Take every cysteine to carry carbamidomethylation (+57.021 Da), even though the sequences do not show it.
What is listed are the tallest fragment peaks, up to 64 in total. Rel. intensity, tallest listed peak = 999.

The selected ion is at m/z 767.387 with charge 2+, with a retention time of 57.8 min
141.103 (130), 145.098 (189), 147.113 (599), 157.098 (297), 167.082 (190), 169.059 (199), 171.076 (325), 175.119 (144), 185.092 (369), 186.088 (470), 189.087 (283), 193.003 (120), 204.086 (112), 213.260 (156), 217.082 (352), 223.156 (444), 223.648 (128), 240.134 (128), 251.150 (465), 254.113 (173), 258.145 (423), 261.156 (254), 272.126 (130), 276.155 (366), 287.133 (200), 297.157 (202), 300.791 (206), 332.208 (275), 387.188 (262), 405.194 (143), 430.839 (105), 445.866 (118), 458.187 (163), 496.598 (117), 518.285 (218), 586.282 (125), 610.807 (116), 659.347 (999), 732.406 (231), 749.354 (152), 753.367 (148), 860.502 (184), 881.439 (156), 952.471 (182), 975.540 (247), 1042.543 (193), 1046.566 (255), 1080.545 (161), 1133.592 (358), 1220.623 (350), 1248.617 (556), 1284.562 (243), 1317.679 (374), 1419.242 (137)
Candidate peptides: {"TDPSSADKTLLEEK": "confident"}
Mods: none
Theoretical neutral mass: 1532.7570 Da
Matched intensity: 51%
Bond coverage: 11 of 13
Source protein: GrpE protein homolog 1, mitochondrial (Grpel1, P97576)
Measured neutral mass: 1532.759 Da
Order not shown by the fragments: T1-D2, T9-L10
Peak identities: 147.11 is y1, 157.10 is internal PS-CO, 167.08 is internal PS-H2O, 185.09 is internal PS, 189.09 is a2, 217.08 is b2, 258.15 is y2-H2O, 276.16 is y2, 387.19 is y3-H2O, 405.19 is y3, 458.19 is internal PSSAD, 518.29 is y4, 586.28 is internal PSSADK, 610.81 is y11++, 659.35 is y12++, 732.41 is y6, 860.50 is y7, 975.54 is y8, 1046.57 is y9, 1133.59 is y10, 1220.62 is y11, 1317.68 is y12

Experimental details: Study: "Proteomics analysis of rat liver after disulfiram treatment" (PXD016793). Origin (species): Rattus norvegicus. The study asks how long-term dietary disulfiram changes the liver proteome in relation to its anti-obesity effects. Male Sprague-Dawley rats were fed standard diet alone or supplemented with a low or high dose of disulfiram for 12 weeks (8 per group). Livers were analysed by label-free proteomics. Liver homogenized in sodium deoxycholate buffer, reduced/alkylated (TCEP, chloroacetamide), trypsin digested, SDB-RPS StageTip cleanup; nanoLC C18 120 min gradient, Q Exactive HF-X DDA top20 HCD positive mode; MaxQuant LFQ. Sample conditions: strain: Sprague-Dawley; material: liver; treatment: disulfiram; dose: 100 mg/kg body weight; medium: standard diet; time: 12 weeks. The proteins underwent trypsin digestion. Fragmentation mode: HCD.